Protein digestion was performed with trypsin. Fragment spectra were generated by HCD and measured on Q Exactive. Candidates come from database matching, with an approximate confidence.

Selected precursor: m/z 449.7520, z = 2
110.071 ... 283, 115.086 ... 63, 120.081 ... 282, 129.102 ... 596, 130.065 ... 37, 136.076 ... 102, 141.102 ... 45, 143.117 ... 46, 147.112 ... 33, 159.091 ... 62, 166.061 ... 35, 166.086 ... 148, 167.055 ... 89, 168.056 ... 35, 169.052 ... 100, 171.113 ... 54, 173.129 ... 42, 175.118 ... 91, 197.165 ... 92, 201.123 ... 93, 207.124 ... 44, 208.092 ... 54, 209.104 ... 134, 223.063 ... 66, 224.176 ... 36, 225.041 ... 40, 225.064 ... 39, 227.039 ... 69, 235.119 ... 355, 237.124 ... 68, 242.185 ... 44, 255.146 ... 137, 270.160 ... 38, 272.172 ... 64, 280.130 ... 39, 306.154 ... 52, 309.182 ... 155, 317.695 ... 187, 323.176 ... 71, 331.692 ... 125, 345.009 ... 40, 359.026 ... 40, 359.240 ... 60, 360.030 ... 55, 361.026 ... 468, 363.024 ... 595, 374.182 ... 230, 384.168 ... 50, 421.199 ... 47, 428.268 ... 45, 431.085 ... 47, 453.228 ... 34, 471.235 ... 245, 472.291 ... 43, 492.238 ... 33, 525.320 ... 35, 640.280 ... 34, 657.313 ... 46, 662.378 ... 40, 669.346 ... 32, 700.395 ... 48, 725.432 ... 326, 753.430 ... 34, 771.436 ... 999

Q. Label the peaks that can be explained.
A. 166.086 -> y1 +F, 237.124 -> y2 +A, 374.182 -> y3 +H, 471.235 -> y4 +P, 657.313 -> y5 +W, 242.185 -> b2 +KL, 428.268 -> b3 +W, 525.320 -> b4 +P, 662.378 -> b5 +H, 331.692 -> b5 2+, 224.176 -> b2-H2O, 323.176 -> b5-NH3 2+, 306.154 -> internal-PHA, 421.199 -> internal-WPH, 492.238 -> internal-WPHA, 110.071 -> H immonium, 120.081 -> F immonium, 159.091 -> W immonium

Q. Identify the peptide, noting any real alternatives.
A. KLWPHAF [highly likely, 95%]

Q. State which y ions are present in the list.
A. y1, y2, y3, y4 and y5.

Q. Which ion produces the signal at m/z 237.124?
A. You are looking at y2 at m/z 237.124, which corresponds to the last 2 residues (AF), charge 1+.

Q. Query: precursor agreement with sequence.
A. Calculation gives m/z 449.7503, hence an error of +3.7 ppm.

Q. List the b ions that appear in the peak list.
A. b2, b3, b4 and b5.